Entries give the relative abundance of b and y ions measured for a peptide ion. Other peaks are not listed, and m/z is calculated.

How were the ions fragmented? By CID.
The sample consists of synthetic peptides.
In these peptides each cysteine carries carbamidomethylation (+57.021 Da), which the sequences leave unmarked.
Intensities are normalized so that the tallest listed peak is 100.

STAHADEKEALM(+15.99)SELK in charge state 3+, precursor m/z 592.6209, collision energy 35
[
    189.087 | 2 [b2]
    260.124 | 27 [b3]
    312.157 | 1 [y5^2]
    368.699 | 9 [y6^2]
    389.239 | 1 [y3]
    397.183 | 10 [b4]
    420.696 | 4 [b8^2]
    468.220 | 8 [b5]
    476.271 | 23 [y4]
    485.217 | 17 [b9^2]
    520.736 | 13 [b10^2]
    532.786 | 9 [y9^2]
    577.278 | 13 [b11^2]
    583.247 | 73 [b6]
    597.308 | 5 [y10^2]
    623.307 | 19 [y5]
    650.796 | 3 [b12^2]
    654.821 | 13 [y11^2]
    690.340 | 40 [y12^2]
    694.312 | 6 [b13^2]
    712.290 | 16 [b7]
    736.391 | 21 [y6]
    758.833 | 100 [b14^2]
    794.388 | 47 [y14^2]
    807.428 | 29 [y7]
    815.375 | 19 [b15^2]
    840.385 | 11 [b8]
    844.912 | 2 [y15^2]
    936.471 | 23 [y8]
    969.427 | 1 [b9]
    1040.464 | 2 [b10]
    1193.608 | 1 [y10]
]

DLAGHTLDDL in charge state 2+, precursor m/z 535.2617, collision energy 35
[
    229.118 | 34 [b2]
    247.129 | 20 [y2]
    247.622 | 2 [b5^2]
    298.145 | 2 [b6^2]
    300.155 | 11 [b3]
    357.177 | 1 [b4]
    362.156 | 14 [y3]
    412.201 | 4 [b8^2]
    421.206 | 17 [y8^2]
    469.714 | 67 [b9^2]
    475.240 | 2 [y4]
    477.748 | 3 [y9^2]
    494.236 | 6 [b5]
    576.288 | 4 [y5]
    595.283 | 5 [b6]
    708.367 | 39 [b7]
    713.346 | 3 [y6]
    770.368 | 31 [y7]
    823.394 | 66 [b8]
    841.405 | 100 [y8]
    938.421 | 69 [b9]
]

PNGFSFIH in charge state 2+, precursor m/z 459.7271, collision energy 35
[
    156.077 | 78 [y1]
    212.103 | 41 [b2]
    269.161 | 29 [y2]
    354.179 | 5 [y6^2]
    411.201 | 9 [y7^2]
    416.229 | 53 [y3]
    503.261 | 71 [y4]
    650.330 | 28 [y5]
    707.351 | 100 [y6]
    763.377 | 42 [b7]
    821.394 | 39 [y7]
]